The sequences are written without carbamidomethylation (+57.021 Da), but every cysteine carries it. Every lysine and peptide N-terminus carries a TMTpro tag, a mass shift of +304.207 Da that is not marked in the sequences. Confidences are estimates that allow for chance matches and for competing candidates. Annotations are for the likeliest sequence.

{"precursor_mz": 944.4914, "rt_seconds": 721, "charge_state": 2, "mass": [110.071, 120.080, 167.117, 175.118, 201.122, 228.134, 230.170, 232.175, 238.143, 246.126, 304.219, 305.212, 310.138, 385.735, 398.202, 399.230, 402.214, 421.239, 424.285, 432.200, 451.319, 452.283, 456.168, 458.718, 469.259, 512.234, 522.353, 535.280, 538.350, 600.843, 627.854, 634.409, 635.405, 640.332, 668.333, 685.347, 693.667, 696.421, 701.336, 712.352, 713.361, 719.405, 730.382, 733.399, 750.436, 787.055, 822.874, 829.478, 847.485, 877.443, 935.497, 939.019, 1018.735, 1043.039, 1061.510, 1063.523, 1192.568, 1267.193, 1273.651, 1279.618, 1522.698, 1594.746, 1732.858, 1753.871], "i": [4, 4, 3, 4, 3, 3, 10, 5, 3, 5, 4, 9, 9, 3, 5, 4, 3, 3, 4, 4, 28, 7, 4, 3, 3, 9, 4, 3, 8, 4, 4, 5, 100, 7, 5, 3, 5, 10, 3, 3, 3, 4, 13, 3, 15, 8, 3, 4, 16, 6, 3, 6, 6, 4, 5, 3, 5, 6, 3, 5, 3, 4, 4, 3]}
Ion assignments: 451.319: y1 +K, 522.353: y2 +A, 696.421: y4 +SS, 1273.651: y8, 452.283: b1 +F, 730.382: b3 +YD, 877.443: b4 +F, 1063.523: b5 +W, 1192.568: b6 +E, 1279.618: b7 +S, 712.352: b3-H2O, 424.285: a1, 935.497: precursor-H2O(2+), 120.080: imm F, 305.212: intact tag
Candidate sequences:
1. FYDFWESSAK (confidence 99%)
PTMs: only the fixed ones; Formula: C78[13C]14H128N14[15N]4O24; Share of listed intensity explained: 24%; Bond coverage: 9 of 9; Protein: Serine/threonine-protein kinase WNK2 (WNK2, Q9Y3S1); Observed mass: 1886.968 Da; Residues whose order the peaks leave open: none

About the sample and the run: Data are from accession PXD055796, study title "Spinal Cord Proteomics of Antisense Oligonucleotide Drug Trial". In terms of species, the sample is from Homo sapiens. The sample: run type: fraction series; material: spinal cord tissue; extract: high-pH reversed-phase peptide fraction; fraction: 06. The protease here was trypsin. Precursors were fragmented using HCD; instrument: Orbitrap Astral.